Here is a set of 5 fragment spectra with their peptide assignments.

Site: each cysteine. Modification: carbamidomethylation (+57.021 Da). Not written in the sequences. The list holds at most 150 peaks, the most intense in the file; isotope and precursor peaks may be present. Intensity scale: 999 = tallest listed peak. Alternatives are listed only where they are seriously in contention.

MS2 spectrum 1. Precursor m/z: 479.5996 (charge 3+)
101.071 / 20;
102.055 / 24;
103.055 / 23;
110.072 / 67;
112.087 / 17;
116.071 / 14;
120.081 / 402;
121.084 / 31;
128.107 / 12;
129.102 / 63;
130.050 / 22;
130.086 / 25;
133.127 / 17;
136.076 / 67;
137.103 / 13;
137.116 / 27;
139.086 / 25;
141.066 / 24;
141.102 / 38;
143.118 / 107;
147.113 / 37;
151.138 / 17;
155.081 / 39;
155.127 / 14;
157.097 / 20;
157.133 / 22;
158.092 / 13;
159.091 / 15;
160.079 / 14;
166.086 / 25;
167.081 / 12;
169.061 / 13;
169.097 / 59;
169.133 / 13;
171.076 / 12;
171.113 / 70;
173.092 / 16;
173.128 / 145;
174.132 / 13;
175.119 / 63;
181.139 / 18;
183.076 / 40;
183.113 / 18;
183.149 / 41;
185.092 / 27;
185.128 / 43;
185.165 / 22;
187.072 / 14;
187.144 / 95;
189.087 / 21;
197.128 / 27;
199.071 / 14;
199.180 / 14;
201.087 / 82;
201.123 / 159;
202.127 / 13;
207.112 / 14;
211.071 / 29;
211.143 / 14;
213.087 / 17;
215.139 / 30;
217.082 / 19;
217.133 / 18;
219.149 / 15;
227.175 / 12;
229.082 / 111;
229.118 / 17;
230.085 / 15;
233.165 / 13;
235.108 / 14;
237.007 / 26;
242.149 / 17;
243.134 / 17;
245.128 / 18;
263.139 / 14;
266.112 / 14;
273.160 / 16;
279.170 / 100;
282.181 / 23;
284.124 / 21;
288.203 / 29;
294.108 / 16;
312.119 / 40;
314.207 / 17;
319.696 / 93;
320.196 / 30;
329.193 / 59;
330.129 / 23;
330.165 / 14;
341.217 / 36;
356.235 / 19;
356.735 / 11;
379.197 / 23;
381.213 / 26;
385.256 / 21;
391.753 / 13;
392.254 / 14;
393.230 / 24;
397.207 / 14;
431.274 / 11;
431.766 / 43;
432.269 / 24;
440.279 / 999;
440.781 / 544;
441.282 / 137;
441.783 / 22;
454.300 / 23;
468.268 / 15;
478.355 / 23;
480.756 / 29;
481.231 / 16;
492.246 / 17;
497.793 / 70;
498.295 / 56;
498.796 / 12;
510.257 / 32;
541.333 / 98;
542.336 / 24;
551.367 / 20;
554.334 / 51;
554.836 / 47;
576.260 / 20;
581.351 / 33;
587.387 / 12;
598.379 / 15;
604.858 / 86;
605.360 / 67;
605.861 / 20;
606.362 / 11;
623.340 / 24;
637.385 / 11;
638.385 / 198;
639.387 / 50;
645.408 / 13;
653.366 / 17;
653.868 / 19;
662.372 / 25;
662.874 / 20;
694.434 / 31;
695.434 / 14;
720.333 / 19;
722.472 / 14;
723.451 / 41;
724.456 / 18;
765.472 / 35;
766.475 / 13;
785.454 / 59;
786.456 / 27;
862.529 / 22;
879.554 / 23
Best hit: [Acetyl]-ADTLDPALLRPGR
Posterior probability: 99%
Modified residues: acetylation on the N-terminus
Chemical formula: C62H105N19O20
Bond coverage: 10 of 12
Source protein: 26S proteasome regulatory subunit 6B (PSMC4, P43686)
Taxon: Homo sapiens
Ions assigned: immonium R-NH3 = 112.087 | y1-NH3 = 158.092 | y1 = 175.119 | a2 = 201.087 | b2-H2O = 211.071 | b2 = 229.082 | b2 M+1 = 230.085 | int(PAL) = 282.181 | int(DPA) = 284.124 | b3-H2O = 312.119 | y3 = 329.193 | b3 = 330.129 | int(DTL) = 330.165 | y6++ = 356.235 | y6++ M+1 = 356.735 | y7++ = 391.753 | int(LDPA) = 397.207 | y8-NH3++ = 431.766 | y8-NH3++ M+1 = 432.269 | y8++ = 440.279 | y8++ M+1 = 440.781 | y8++ M+2 = 441.282 | y8++ M+3 = 441.783 | y4-NH3 = 468.268 | y9++ = 497.793 | y9++ M+1 = 498.295 | y9++ M+2 = 498.796 | int(PALLR) = 551.367 | y10++ = 554.334 | y10++ M+1 = 554.836 | y5-NH3 = 581.351 | y5 = 598.379 | y11++ = 604.858 | y11++ M+1 = 605.360 | y11++ M+2 = 605.861 | y11++ M+3 = 606.362 | y12-H2O++ = 653.366 | y12-H2O++ M+1 = 653.868 | y12++ = 662.372 | y12++ M+1 = 662.874 | y6-NH3 = 694.434 | y6-NH3 M+1 = 695.434 | y7-NH3 = 765.472 | y7-NH3 M+1 = 766.475 | y8-NH3 = 862.529 | y8 = 879.554

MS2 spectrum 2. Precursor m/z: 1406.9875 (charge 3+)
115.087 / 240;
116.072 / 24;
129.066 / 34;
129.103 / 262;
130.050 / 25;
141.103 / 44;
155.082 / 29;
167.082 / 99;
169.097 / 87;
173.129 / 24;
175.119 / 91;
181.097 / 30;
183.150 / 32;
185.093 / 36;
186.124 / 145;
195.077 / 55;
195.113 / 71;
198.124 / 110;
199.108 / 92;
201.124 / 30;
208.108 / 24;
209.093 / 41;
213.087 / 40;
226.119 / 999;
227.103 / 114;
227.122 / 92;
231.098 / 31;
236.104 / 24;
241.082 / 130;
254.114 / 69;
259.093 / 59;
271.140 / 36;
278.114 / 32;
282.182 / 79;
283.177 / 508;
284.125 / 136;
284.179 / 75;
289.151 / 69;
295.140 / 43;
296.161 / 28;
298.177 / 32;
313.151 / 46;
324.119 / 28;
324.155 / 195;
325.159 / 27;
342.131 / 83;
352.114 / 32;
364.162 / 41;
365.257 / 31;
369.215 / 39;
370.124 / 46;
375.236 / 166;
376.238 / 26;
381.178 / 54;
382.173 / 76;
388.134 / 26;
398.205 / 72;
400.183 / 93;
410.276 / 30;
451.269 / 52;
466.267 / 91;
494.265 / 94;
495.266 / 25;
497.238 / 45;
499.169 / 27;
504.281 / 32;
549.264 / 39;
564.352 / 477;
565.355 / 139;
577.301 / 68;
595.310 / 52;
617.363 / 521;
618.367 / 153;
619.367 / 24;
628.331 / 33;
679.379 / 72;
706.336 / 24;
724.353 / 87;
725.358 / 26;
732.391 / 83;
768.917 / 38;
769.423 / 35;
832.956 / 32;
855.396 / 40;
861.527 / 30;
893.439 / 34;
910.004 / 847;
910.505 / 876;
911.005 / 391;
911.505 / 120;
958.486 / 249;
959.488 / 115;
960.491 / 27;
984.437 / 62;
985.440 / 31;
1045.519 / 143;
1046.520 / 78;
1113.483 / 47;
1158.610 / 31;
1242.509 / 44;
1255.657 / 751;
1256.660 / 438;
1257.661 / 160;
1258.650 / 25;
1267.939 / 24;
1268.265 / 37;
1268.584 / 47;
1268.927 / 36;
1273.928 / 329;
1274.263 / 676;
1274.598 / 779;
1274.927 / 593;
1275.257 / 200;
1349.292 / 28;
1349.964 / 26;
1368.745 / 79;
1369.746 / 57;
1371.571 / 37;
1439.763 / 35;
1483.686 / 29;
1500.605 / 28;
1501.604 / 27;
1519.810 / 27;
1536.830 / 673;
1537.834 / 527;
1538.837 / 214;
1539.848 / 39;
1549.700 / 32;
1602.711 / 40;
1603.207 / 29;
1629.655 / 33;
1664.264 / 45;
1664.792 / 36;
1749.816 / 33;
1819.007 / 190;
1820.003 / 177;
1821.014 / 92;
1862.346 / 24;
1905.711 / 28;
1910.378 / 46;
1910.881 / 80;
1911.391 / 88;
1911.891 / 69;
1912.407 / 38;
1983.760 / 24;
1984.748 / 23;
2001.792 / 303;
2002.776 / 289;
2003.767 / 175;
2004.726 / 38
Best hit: SSPQPPEGLTEMEEEEEEEQDPGKPALPLSPEDLESLR
Posterior probability: 90%
Modified residues: none
Chemical formula: C178H280N44O72S
Bond coverage: 16 of 37
Source protein: Interleukin-17 receptor A (IL17RA, Q96F46)
Taxon: Homo sapiens
Ions assigned: y1 = 175.119 | b3-H2O = 254.114 | int(PAL) = 282.182 | int(PGK) = 283.177 | int(PEG) = 284.125 | int(PGK) M+1 = 284.179 | int(SPQ-H2O) = 295.140 | int(PLS) = 298.177 | int(SPQ) = 313.151 | int(PED-H2O) = 324.119 | int(PPE) = 324.155 | int(PPE) M+1 = 325.159 | int(PED) = 342.131 | int(EEE-H2O) = 370.124 | y3 = 375.236 | y3 M+1 = 376.238 | int(PPEG) = 381.178 | b4-H2O = 382.173 | int(EEE) = 388.134 | int(DPGK) = 398.205 | b4 = 400.183 | int(KPAL) = 410.276 | int(PGKPA) = 451.269 | int(PPEGL) = 494.265 | int(PPEGL) M+1 = 495.266 | b5 = 497.238 | y4 = 504.281 | int(PQPPE) = 549.264 | int(PGKPAL) = 564.352 | int(PGKPAL) M+1 = 565.355 | int(PPEGLT) = 595.310 | y5 = 617.363 | y5 M+1 = 618.367 | y5 M+2 = 619.367 | y11++ = 628.331 | y6 = 732.391 | y14++ = 768.917 | y14++ M+1 = 769.423 | b9 = 893.439 | y17++ = 910.004 | y17++ M+1 = 910.505 | y17++ M+2 = 911.005 | y17++ M+3 = 911.505 | y8 = 958.486 | y8 M+1 = 959.488 | y8 M+2 = 960.491 | y9 = 1045.519 | y9 M+1 = 1046.520 | y10 = 1158.610 | y11 = 1255.657 | y11 M+1 = 1256.660 | y11 M+2 = 1257.661 | y12 = 1368.745 | y12 M+1 = 1369.746 | y13 = 1439.763 | y14-NH3 = 1519.810 | y14 = 1536.830 | y14 M+1 = 1537.834 | y14 M+2 = 1538.837 | y14 M+3 = 1539.848 | y17 = 1819.007 | y17 M+1 = 1820.003 | y17 M+2 = 1821.014 | y34++ = 1910.378 | y34++ M+1 = 1910.881 | y34++ M+2 = 1911.391 | y34++ M+3 = 1911.891

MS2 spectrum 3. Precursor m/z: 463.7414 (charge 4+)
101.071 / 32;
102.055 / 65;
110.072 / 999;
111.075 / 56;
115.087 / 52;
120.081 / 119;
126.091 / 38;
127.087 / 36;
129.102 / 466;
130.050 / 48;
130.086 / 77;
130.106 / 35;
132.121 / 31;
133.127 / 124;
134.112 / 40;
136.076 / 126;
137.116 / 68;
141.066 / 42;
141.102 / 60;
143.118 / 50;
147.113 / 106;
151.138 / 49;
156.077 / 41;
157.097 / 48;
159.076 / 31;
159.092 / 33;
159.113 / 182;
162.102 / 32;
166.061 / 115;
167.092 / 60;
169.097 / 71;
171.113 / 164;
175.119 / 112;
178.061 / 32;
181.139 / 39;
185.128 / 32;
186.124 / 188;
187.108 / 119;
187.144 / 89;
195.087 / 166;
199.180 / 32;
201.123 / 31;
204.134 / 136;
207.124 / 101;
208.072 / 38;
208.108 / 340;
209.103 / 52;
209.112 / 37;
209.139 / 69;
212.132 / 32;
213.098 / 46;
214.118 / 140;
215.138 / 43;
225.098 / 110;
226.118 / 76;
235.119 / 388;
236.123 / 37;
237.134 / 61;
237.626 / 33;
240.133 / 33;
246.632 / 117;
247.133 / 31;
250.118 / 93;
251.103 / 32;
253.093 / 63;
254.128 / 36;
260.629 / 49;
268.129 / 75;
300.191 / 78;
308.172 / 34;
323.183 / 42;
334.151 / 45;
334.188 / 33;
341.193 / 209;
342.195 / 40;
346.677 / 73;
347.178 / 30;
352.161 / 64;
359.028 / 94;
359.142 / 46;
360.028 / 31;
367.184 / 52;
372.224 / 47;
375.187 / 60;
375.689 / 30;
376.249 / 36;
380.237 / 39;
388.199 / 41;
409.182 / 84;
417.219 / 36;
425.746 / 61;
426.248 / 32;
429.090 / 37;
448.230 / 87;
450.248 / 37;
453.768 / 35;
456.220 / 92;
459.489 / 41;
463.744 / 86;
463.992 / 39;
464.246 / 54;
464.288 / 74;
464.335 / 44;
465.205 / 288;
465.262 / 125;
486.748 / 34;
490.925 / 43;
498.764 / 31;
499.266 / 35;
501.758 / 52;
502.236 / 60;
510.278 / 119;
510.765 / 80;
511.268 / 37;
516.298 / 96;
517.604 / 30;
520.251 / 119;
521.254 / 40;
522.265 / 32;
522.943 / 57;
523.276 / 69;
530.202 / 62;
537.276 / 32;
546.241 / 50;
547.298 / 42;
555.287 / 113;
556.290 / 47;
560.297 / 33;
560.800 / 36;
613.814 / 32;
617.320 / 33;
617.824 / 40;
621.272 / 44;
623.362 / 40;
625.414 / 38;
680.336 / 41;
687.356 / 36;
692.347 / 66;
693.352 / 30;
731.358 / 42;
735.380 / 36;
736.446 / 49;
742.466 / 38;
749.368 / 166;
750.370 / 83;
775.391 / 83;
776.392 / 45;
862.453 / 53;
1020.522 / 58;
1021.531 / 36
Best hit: [Acetyl]-DKPHVNVGTIGHVDHGK
Posterior probability: 99%
Modified residues: acetylation on the N-terminus
Chemical formula: C80H126N26O25
Bond coverage: 14 of 16
Source protein: Elongation factor Tu, mitochondrial (TUFM, P49411)
Taxon: Homo sapiens
Ions assigned: immonium H = 110.072 | immonium H M+1 = 111.075 | y1-H2O = 129.102 | a1 = 130.050 | y1-NH3 = 130.086 | y1-H2O M+1 = 130.106 | y1 = 147.113 | y2-H2O = 186.124 | y2-NH3 = 187.108 | y2 = 204.134 | b4++ = 260.629 | b2-H2O = 268.129 | int(IGH) = 308.172 | y3-H2O = 323.183 | int(PHV) = 334.188 | y3 = 341.193 | y3 M+1 = 342.195 | y6++ = 346.677 | y6++ M+1 = 347.178 | int(HVD) = 352.161 | b6++ = 367.184 | y7++ = 375.187 | y7++ M+1 = 375.689 | int(GHVD) = 409.182 | int(PHVN) = 448.230 | int(HVNV) = 450.248 | y4 = 456.220 | prec-NH3++++ = 459.489 | prec++++ = 463.744 | prec++++ M+1 = 463.992 | prec++++ M+2 = 464.246 | b9-H2O++ = 486.748 | y10-H2O++ = 501.758 | b4-H2O = 502.236 | y10++ = 510.765 | y10++ M+1 = 511.268 | b4 = 520.251 | b4 M+1 = 521.254 | y15+++ = 522.943 | y15+++ M+1 = 523.276 | y5-H2O = 537.276 | int(PHVNV) = 547.298 | y5 = 555.287 | y5 M+1 = 556.290 | y11++ = 560.297 | y11++ M+1 = 560.800 | y12++ = 617.320 | y12++ M+1 = 617.824 | y6 = 692.347 | y6 M+1 = 693.352 | y7-H2O = 731.358 | y14++ = 735.380 | y7 = 749.368 | y7 M+1 = 750.370 | y15-NH3++ = 775.391 | y8 = 862.453 | y10 = 1020.522 | y10 M+1 = 1021.531

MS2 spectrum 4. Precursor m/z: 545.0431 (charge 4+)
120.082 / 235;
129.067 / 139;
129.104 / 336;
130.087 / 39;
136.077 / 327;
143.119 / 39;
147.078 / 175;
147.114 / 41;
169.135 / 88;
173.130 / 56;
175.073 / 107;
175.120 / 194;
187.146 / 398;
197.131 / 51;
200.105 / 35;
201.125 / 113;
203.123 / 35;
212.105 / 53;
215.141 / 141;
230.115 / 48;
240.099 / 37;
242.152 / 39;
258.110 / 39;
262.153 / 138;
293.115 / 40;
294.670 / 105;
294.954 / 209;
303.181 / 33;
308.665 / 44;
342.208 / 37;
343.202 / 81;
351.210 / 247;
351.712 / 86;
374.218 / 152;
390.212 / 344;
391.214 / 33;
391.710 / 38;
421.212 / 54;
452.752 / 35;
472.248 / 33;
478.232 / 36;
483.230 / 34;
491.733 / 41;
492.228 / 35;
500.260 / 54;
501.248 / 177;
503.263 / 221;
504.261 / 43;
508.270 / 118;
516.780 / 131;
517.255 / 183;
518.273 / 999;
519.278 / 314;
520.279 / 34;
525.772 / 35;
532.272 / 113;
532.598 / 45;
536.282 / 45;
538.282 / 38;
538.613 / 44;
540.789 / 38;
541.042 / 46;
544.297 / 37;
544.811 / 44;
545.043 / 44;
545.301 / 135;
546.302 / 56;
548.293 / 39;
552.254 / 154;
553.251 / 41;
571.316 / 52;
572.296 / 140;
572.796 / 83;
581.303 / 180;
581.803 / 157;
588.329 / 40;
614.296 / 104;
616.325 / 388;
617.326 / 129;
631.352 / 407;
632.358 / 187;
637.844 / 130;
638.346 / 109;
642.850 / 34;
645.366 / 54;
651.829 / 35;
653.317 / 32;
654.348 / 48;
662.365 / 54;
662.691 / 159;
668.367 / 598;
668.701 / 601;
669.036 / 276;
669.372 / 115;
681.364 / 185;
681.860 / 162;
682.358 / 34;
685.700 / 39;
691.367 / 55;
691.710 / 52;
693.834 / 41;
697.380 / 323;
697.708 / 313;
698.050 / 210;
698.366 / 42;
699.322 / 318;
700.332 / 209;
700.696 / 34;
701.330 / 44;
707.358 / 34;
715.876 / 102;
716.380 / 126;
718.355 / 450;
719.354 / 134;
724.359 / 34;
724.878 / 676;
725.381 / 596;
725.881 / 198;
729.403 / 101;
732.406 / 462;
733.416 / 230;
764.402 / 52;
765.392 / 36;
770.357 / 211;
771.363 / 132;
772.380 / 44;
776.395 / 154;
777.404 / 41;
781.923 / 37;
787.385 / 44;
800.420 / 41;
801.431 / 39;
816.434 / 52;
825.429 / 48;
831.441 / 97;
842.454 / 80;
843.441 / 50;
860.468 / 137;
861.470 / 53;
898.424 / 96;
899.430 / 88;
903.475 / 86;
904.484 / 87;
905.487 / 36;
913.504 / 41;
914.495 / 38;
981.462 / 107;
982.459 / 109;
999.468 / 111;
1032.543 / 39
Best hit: SSWRVISSIEQKTERNEK
Posterior probability: 99%
Modified residues: none
Chemical formula: C92H153N29O32
Bond coverage: 12 of 17
Source protein: 14-3-3 protein beta/alpha (YWHAB, P31946)
Taxon: Homo sapiens
Ions assigned: y1-H2O = 129.104 | y1-NH3 = 130.087 | a2 = 147.078 | y1 = 147.114 | b2 = 175.073 | b5++ = 308.665 | y7++ = 452.752 | int(TERN) = 501.248 | y8-NH3++ = 508.270 | y8++ = 516.780 | b4 = 517.255 | prec-NH3++++ = 540.789 | prec-NH3++++ M+1 = 541.042 | prec++++ = 545.043 | y9-H2O++ = 572.296 | y9-H2O++ M+1 = 572.796 | y9++ = 581.303 | y9++ M+1 = 581.803 | a5 = 588.329 | b5 = 616.325 | b5 M+1 = 617.326 | y10++ = 637.844 | y10++ M+1 = 638.346 | y16+++ = 668.367 | y16+++ M+1 = 668.701 | y16+++ M+2 = 669.036 | y16+++ M+3 = 669.372 | y11++ = 681.364 | y11++ M+1 = 681.860 | y11++ M+2 = 682.358 | y17+++ = 697.380 | y17+++ M+1 = 697.708 | y12-H2O++ = 715.876 | y12-H2O++ M+1 = 716.380 | y12++ = 724.878 | y12++ M+1 = 725.381 | y12++ M+2 = 725.881 | b6 = 729.403 | y6 = 776.395 | y6 M+1 = 777.404 | b7 = 816.434 | b8 = 903.475 | y7 = 904.484 | y7 M+1 = 905.487 | y8 = 1032.543

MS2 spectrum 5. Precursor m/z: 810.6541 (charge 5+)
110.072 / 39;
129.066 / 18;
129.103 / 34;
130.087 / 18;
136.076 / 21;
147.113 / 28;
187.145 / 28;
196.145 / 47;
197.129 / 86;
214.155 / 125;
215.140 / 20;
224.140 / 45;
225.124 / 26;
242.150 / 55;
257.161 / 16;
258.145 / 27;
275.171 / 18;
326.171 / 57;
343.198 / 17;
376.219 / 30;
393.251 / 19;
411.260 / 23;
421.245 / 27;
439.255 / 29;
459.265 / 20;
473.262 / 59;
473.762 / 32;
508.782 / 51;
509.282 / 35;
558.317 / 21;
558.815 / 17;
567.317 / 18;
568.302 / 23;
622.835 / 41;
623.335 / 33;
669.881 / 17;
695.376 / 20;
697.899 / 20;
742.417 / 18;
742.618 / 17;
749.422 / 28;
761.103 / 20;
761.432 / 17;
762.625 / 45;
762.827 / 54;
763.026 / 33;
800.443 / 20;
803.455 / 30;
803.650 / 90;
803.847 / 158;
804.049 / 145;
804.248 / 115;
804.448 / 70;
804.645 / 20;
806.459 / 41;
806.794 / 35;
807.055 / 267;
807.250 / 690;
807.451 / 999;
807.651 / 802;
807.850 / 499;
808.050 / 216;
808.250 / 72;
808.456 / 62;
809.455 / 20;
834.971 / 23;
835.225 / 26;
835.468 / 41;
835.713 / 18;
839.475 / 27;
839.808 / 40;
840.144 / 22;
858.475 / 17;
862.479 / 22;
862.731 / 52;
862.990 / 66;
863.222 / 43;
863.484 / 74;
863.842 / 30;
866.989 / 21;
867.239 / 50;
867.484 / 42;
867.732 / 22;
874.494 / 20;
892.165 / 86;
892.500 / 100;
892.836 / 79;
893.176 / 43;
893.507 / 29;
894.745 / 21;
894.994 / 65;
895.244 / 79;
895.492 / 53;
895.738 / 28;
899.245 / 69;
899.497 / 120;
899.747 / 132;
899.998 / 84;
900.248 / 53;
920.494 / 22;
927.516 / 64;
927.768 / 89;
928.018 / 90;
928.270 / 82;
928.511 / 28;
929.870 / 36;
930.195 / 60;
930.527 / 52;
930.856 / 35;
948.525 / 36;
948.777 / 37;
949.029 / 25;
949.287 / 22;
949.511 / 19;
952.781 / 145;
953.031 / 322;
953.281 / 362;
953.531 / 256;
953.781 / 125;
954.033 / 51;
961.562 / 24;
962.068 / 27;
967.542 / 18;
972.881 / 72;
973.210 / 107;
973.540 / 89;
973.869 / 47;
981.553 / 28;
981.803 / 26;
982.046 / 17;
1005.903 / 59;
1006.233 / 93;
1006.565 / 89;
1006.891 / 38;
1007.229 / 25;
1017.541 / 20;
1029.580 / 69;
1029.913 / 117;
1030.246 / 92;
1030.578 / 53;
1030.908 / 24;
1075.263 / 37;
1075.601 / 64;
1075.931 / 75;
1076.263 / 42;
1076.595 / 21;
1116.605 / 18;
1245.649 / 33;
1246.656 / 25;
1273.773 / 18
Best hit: QLTLEQLHAVEISAVHSRDHGLEVLGLVRVPLYTQK
Posterior probability: 90%
Modified residues: none
Chemical formula: C181H298N52O53
Bond coverage: 16 of 35
Source protein: Tudor-interacting repair regulator protein (NUDT16L1, Q9BRJ7)
Taxon: Homo sapiens
Ions assigned: immonium H = 110.072 | y1-H2O = 129.103 | y1-NH3 = 130.087 | immonium Y = 136.076 | y1 = 147.113 | a2 = 214.155 | b2-H2O = 224.140 | b2-NH3 = 225.124 | b2 = 242.150 | y2-H2O = 257.161 | y2-NH3 = 258.145 | y2 = 275.171 | b3-NH3 = 326.171 | b3 = 343.198 | y3 = 376.219 | b4-NH3 = 439.255 | b8-H2O++ = 473.262 | b8-H2O++ M+1 = 473.762 | b9-H2O++ = 508.782 | b9-H2O++ M+1 = 509.282 | b10-H2O++ = 558.317 | b10-H2O++ M+1 = 558.815 | b10++ = 567.317 | b5-NH3 = 568.302 | b11-H2O++ = 622.835 | b11-H2O++ M+1 = 623.335 | b6-H2O = 695.376 | y6 = 749.422 | y21+++ = 806.459 | y21+++ M+1 = 806.794 | prec-H2O^5 = 807.055 | prec-NH3^5 = 807.250 | prec-NH3^5 M+1 = 807.451 | prec-NH3^5 M+2 = 807.651 | prec-NH3^5 M+3 = 807.850 | y22+++ = 839.475 | y22+++ M+1 = 839.808 | y22+++ M+2 = 840.144 | y24+++ = 892.165 | y24+++ M+1 = 892.500 | y24+++ M+2 = 892.836 | y24+++ M+3 = 893.176 | b17-NH3++ = 920.494 | y25+++ = 929.870 | y17++ = 961.562 | y17++ M+1 = 962.068 | y26+++ = 972.881 | y26+++ M+1 = 973.210 | y26+++ M+2 = 973.540 | y26+++ M+3 = 973.869 | y27+++ = 1005.903 | y27+++ M+1 = 1006.233 | y27+++ M+2 = 1006.565 | y27+++ M+3 = 1006.891 | b9-NH3 = 1017.541 | y28+++ = 1029.580 | y28+++ M+1 = 1029.913 | y28+++ M+2 = 1030.246 | y28+++ M+3 = 1030.578 | y29+++ = 1075.263 | y29+++ M+1 = 1075.601 | y29+++ M+2 = 1075.931 | y29+++ M+3 = 1076.263 | b10-NH3 = 1116.605 | b11-NH3 = 1245.649 | b11-NH3 M+1 = 1246.656 | y11 = 1273.773

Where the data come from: The sample is from Homo sapiens. The protease here was trypsin. Fragmented by HCD.